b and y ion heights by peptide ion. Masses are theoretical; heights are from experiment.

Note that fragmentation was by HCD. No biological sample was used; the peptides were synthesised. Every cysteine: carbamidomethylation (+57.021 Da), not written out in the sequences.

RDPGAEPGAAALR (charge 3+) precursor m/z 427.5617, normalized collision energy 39
[175.119, 71.00] y(1)
[272.135, 50.98] b(2)
[288.203, 9.00] y(2)
[328.198, 22.00] y(7)²⁺
[359.240, 15.00] y(3)
[369.188, 4.00] b(3)
[426.210, 48.00] b(4)
[428.238, 9.00] y(9)²⁺
[430.277, 32.01] y(4)
[497.247, 56.01] b(5)
[501.314, 28.00] y(5)
[558.336, 100.00] y(6)
[626.289, 39.99] b(6)
[655.389, 54.00] y(7)
[780.363, 6.00] b(8)

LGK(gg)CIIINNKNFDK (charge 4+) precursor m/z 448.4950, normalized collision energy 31
[147.113, 22.00] y(1)
[171.113, 9.00] b(2)
[207.129, 3.00] b(3)²⁺
[262.140, 17.00] y(2)
[287.144, 5.00] b(4)²⁺
[326.177, 5.00] y(5)²⁺
[343.686, 2.00] b(5)²⁺
[383.198, 6.00] y(6)²⁺
[409.208, 7.00] y(3)
[413.251, 10.00] b(3)
[440.220, 46.00] y(7)²⁺
[496.762, 100.00] y(8)²⁺
[523.251, 23.00] y(4)
[540.956, 10.00] y(12)³⁺
[553.304, 58.98] y(9)²⁺
[559.963, 10.00] y(13)³⁺
[573.281, 22.00] b(4)
[609.846, 15.00] y(10)²⁺
[651.346, 17.00] y(5)
[686.365, 24.00] b(5)
[689.861, 26.00] y(11)²⁺
[765.389, 24.00] y(6)
[799.449, 6.00] b(6)
[810.930, 6.00] y(12)²⁺
[879.432, 60.01] y(7)
[992.516, 22.00] y(8)
[1105.600, 7.00] y(9)

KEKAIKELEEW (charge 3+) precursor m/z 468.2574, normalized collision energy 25
[205.097, 43.99] y(1)
[258.145, 1.00] b(2)
[334.140, 2.00] y(2)
[386.240, 2.00] b(3)
[414.253, 1.00] b(7)²⁺
[470.795, 7.00] b(8)²⁺
[535.316, 27.00] b(9)²⁺
[570.361, 8.00] b(5)
[573.314, 7.00] y(9)²⁺
[599.838, 100.00] b(10)²⁺
[637.835, 3.00] y(10)²⁺
[698.456, 1.00] b(6)
[827.499, 1.00] b(7)

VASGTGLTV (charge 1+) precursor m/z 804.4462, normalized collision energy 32
[171.113, 38.45] b(2)
[219.134, 89.21] y(2)
[258.145, 15.38] b(3)
[315.166, 16.92] b(4)
[416.214, 100.00] b(5)
[473.235, 55.37] b(6)
[490.287, 12.30] y(5)
[547.309, 13.84] y(6)
[586.320, 49.22] b(7)
[634.341, 21.53] y(7)
[687.367, 36.91] b(8)
[705.378, 7.69] y(8)

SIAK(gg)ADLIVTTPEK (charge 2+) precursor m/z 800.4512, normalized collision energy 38
[147.113, 16.00] y(1)
[201.123, 35.01] b(2)
[272.160, 6.00] b(3)
[276.155, 14.00] y(2)
[373.208, 100.00] y(3)
[474.256, 25.00] y(4)
[514.298, 8.00] b(4)
[575.304, 25.00] y(5)
[585.336, 5.00] b(5)
[674.372, 26.00] y(6)
[787.456, 14.00] y(7)
[900.540, 8.00] y(8)
[1015.567, 21.00] y(9)
[1086.604, 29.00] y(10)
[1399.779, 4.00] y(12)

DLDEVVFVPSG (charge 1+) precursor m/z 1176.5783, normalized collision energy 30
[229.118, 20.00] b(2)
[260.124, 31.01] y(3)
[344.145, 71.00] b(3)
[359.193, 4.00] y(4)
[473.188, 52.98] b(4)
[572.256, 100.00] b(5)
[671.325, 64.99] b(6)
[818.393, 37.01] b(7)

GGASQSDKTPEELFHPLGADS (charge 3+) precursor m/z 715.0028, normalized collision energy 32
[106.050, 77.98] y(1)
[115.050, 14.00] b(2)
[186.087, 43.99] b(3)
[221.077, 83.01] y(2)
[273.119, 31.01] b(4)
[292.114, 3.00] y(3)
[349.135, 8.00] y(4)
[401.178, 11.00] b(5)
[462.219, 7.00] y(5)
[465.220, 5.00] b(10)²⁺
[488.210, 6.00] b(6)
[529.741, 5.00] b(11)²⁺
[559.272, 100.00] y(6)
[594.262, 13.00] b(12)²⁺
[603.237, 9.00] b(7)
[650.804, 6.00] b(13)²⁺
[656.314, 22.00] y(12)²⁺
[696.331, 24.00] y(7)
[731.332, 16.00] b(8)
[770.886, 6.00] y(14)²⁺
[792.868, 26.00] b(15)²⁺
[828.399, 4.00] y(15)²⁺
[832.380, 72.02] b(9)
[841.394, 9.00] b(16)²⁺
[843.400, 27.00] y(8)
[871.915, 15.00] y(16)²⁺
[897.936, 7.00] b(17)²⁺
[926.447, 22.00] b(18)²⁺
[935.945, 5.00] y(17)²⁺
[956.484, 20.00] y(9)
[961.966, 13.00] b(19)²⁺
[979.461, 8.00] y(18)²⁺
[1019.479, 29.00] b(20)²⁺
[1058.475, 6.00] b(11)
[1085.526, 22.00] y(10)
[1187.517, 11.00] b(12)
[1214.569, 11.00] y(11)
[1300.602, 6.00] b(13)
[1311.622, 50.98] y(12)
[1412.669, 11.00] y(13)
[1447.670, 13.00] b(14)
[1584.729, 11.00] b(15)

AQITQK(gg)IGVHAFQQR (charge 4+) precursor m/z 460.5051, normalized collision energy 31
[175.119, 8.00] y(1)
[200.103, 64.01] b(2)
[303.178, 4.00] y(2)
[313.187, 7.00] b(3)
[393.704, 64.01] y(6)²⁺
[414.235, 15.00] b(4)
[431.236, 14.00] y(3)
[433.242, 7.00] y(10)³⁺
[443.238, 7.00] y(7)²⁺
[470.261, 15.00] b(12)³⁺
[471.749, 79.00] y(8)²⁺
[475.928, 4.00] y(11)³⁺
[509.611, 28.00] y(12)³⁺
[528.291, 68.99] y(9)²⁺
[542.293, 4.00] b(5)
[547.306, 8.00] y(13)³⁺
[578.305, 37.99] y(4)
[649.342, 100.00] y(5)
[704.888, 31.01] b(12)²⁺
[713.389, 18.01] y(11)²⁺
[763.913, 43.99] y(12)²⁺
[768.918, 3.00] b(13)²⁺
[784.431, 2.00] b(6)
[786.401, 25.00] y(6)
[885.469, 4.00] y(7)
[942.490, 23.00] y(8)
[1055.574, 8.00] y(9)

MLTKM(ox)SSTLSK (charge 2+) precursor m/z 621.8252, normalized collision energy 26
[147.113, 2.00] y(1)
[234.145, 6.00] y(2)
[245.132, 4.00] b(2)
[346.180, 2.00] b(3)
[347.229, 1.00] y(3)
[449.239, 1.00] y(8)²⁺
[499.763, 12.00] y(9)²⁺
[556.305, 3.00] y(10)²⁺
[622.341, 100.00] y(6)
[769.376, 5.00] y(7)
[897.471, 3.00] y(8)
[998.519, 7.00] y(9)
[1009.506, 2.00] b(9)
[1096.538, 1.00] b(10)

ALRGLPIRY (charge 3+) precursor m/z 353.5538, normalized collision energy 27
[182.081, 1.00] y(1)
[185.128, 1.00] b(2)
[274.663, 54.00] y(4)²⁺
[304.698, 3.00] b(6)²⁺
[338.182, 11.00] y(2)
[341.230, 4.00] b(3)
[398.251, 12.00] b(4)
[437.767, 8.00] y(7)²⁺
[451.266, 37.99] y(3)
[494.309, 15.00] y(8)²⁺
[511.335, 32.01] b(5)
[548.319, 100.00] y(4)
[718.425, 1.00] y(6)

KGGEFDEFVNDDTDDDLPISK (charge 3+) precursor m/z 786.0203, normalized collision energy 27
[147.113, 6.00] y(1)
[234.145, 33.01] y(2)
[347.229, 4.00] y(3)
[372.188, 4.00] b(4)
[382.167, 3.00] b(7)²⁺
[444.282, 100.00] y(4)
[455.701, 4.00] b(8)²⁺
[502.251, 4.00] y(9)²⁺
[505.235, 3.00] b(9)²⁺
[519.256, 6.00] b(5)
[557.366, 18.01] y(5)
[562.256, 1.00] b(10)²⁺
[619.770, 4.00] b(11)²⁺
[634.283, 10.00] b(6)
[672.393, 12.00] y(6)
[674.299, 4.00] y(12)²⁺
[677.283, 2.00] b(12)²⁺
[723.833, 1.00] y(13)²⁺
[727.807, 12.00] b(13)²⁺
[763.326, 45.00] b(7)
[785.321, 1.00] b(14)²⁺
[787.420, 23.00] y(7)
[900.348, 4.00] b(16)²⁺
[902.447, 41.99] y(8)
[910.394, 89.01] b(8)
[1003.494, 24.00] y(9)
[1009.463, 54.98] b(9)
[1118.521, 20.00] y(10)
[1123.505, 8.00] b(10)
[1233.548, 14.00] y(11)
[1238.532, 4.00] b(11)
[1347.591, 18.01] y(12)
[1353.559, 6.00] b(12)
[1446.659, 1.00] y(13)

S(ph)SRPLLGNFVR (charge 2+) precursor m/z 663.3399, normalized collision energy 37
[175.119, 30.00] y(1)
[274.187, 3.00] y(2)
[411.139, 2.00] b(3)
[421.256, 2.00] y(3)
[458.274, 10.00] y(8)²⁺
[536.325, 5.00] y(9)²⁺
[579.841, 79.00] y(10)²⁺
[592.320, 13.00] y(5)
[705.404, 12.00] y(6)
[818.488, 7.00] y(7)
[905.424, 2.00] b(8)
[915.541, 100.00] y(8)